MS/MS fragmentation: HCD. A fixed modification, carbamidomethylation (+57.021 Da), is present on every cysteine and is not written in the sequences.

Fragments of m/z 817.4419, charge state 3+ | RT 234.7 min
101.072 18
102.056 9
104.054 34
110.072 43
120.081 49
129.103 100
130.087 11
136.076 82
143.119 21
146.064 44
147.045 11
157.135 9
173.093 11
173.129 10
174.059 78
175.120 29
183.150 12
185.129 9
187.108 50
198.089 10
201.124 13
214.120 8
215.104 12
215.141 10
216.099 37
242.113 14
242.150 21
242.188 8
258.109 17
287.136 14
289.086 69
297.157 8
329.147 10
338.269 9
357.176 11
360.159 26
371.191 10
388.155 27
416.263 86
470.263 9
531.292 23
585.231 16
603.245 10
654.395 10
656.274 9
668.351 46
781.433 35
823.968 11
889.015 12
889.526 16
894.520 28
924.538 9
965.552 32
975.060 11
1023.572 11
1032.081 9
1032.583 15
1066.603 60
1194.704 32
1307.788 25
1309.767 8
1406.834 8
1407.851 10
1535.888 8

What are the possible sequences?
(ac)-MDVNTALQEVLKTALIHDGLAR (prob. 99%)

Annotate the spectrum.
y(4) 416.263, b(1) 174.059, b(2) 289.086, y(10) 1066.603, internal-DV-CO 187.108, y(6) 668.351, a(1) 146.064, immonium H 110.072, internal-NT 216.099, y(7) 781.433, immonium M 104.054, y(11) 1194.704, y(9) 965.552, y(1) 175.120, y(8) 894.520, b(3) 388.155, a(3) 360.159, y(12) 1307.788, y(5) 531.292, internal-LQ 242.150, immonium Q 101.072, internal-QE 258.109, b(5)-H2O 585.231, y(19)++ M+1 1032.583, internal-NTA 287.136, y(16)++ 889.015, internal-DV 215.104, y(19)-NH3++ 1023.572, internal-TA 173.093, internal-QEV 357.176, y(18)++ 975.060, y(15)-NH3++ 823.968, b(5) 603.245, y(12)++ 654.395, internal-LQE 371.191, internal-DVN 329.147, internal-NT-H2O 198.089, y(17)++ 924.538, y(19)++ 1032.081, internal-AL-CO 157.135, internal-AL 185.129, immonium E 102.056, b(6)-H2O 656.274, internal-LQEV 470.263, y(13) 1406.834, internal-VN 214.120, y(14) 1535.888, internal-LK 242.188

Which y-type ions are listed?
y1, y4, y5, y6, y7, y8, y9, y10, y11, y12, y13, y14, y16, y17, y18 and y19.

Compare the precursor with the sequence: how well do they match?
The calculated m/z is 817.4406, so the error is +1.6 ppm.

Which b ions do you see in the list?
b1, b2, b3 and b5.